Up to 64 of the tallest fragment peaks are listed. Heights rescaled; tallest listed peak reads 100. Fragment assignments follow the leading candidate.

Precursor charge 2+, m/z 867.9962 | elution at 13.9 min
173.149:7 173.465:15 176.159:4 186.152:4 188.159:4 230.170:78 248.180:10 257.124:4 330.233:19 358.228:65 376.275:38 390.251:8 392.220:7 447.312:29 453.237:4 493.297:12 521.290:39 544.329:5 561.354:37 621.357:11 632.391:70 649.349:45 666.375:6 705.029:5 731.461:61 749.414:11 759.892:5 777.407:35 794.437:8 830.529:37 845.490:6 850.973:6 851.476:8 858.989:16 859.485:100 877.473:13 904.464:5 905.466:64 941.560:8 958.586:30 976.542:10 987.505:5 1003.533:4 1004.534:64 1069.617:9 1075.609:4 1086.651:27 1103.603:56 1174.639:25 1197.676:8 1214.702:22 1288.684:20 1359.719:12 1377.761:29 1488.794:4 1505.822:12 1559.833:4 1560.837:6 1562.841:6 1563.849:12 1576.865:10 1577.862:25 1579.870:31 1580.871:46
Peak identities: y1 = 376.28 | y2 = 447.31 | y3 = 561.35 | y4 = 632.39 | y5 = 731.46 | y6 = 830.53 | y7 = 958.59 | y8 = 1086.65 | y9 = 1214.70 | y10 = 1377.76 | b1 = 358.23 | b2 = 521.29 | b3 = 649.35 | b4 = 777.41 | b5 = 905.47 | b6 = 1004.53 | b7 = 1103.60 | b8 = 1174.64 | b9 = 1288.68 | b10 = 1359.72 | y3-NH3 = 544.33 | y7-NH3 = 941.56 | y8-NH3 = 1069.62 | y9-NH3 = 1197.68 | b6-NH3 = 987.51 | a1 = 330.23 | a2 = 493.30 | a3 = 621.36 | a4 = 749.41 | a5 = 877.47 | a6 = 976.54 | a7 = 1075.61 | precursor-H2O++ = 858.99 | precursor-NH3++ = 859.49 | internal QQ = 257.12 | whole tag = 230.17
Assignment: [TMT6plex]-QYQQQVVANAK[TMT6plex] [very strong, 99%]
PTMs: a TMT 6/10/11-plex tag on the N-terminus and a TMT 6/10/11-plex tag on K11
Molecular formula: C71[13C]8H129N19[15N]2O22
Theoretical neutral mass: 1733.9830 Da
Protein match: Serine hydroxymethyltransferase (CTHT_0016310, G0S282)
Protein positions: 325-335
Organism: Chaetomium thermophilum
Observed mass: 1733.978 Da

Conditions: Source species: Thermochaetoides thermophila. Sample details: strain: CGMCC 3.17990; material: mycelium; medium: CCM medium; time: 3 days growth; temperature: 30, 50 and 55 °C mixed in one TMT set; fraction: 9. Enzyme: trypsin. The instrument in this experiment was Q Exactive Plus; ions were fragmented by HCD.